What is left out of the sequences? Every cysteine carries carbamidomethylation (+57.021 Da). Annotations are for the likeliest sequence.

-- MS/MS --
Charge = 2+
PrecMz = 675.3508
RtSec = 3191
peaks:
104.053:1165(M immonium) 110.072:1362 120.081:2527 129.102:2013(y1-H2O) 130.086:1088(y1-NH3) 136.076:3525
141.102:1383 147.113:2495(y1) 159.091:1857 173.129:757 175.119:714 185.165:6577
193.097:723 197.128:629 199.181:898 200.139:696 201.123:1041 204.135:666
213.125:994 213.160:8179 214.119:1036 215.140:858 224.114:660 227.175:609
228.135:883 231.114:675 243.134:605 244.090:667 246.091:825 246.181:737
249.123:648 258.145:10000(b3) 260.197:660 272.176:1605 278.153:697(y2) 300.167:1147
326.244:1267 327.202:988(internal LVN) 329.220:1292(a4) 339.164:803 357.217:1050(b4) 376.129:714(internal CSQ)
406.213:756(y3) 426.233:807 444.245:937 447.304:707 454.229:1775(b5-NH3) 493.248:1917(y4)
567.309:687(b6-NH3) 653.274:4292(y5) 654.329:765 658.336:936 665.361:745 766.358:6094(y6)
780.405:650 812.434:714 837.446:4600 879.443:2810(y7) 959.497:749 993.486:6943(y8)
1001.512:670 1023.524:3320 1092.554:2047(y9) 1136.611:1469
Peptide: SGLVNLLCSQMK
Certainty: secure
Other possibilities: -
Theoretical neutral mass: 1348.6843 Da; Error: +2.0 ppm; Share of listed intensity explained: 44%; Cleavages seen: 9 of 11; Protein: Protein transport protein Sec24C (PSYICH_LOCUS13853, A0A9P0GGX3); Residues: 780-791; Species: Psylliodes chrysocephalus; Residues whose order the peaks leave open: S1-L3
Apparently also in the isolation window: LVIWGANSYVVK, charge 2, m/z 674.89; its peaks: 213.160: b2 | 246.181: y2 | 326.244: b3 | 837.446: y8 | 1023.524: y9 | 1136.611: y10

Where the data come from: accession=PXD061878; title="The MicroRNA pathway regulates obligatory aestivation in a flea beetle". Sample from Psylliodes chrysocephalus. Conditions of this sample: material: whole body, adult females (pool of 4). The proteins had been digested by trypsin. Spectra were recorded on Q Exactive using HCD fragmentation.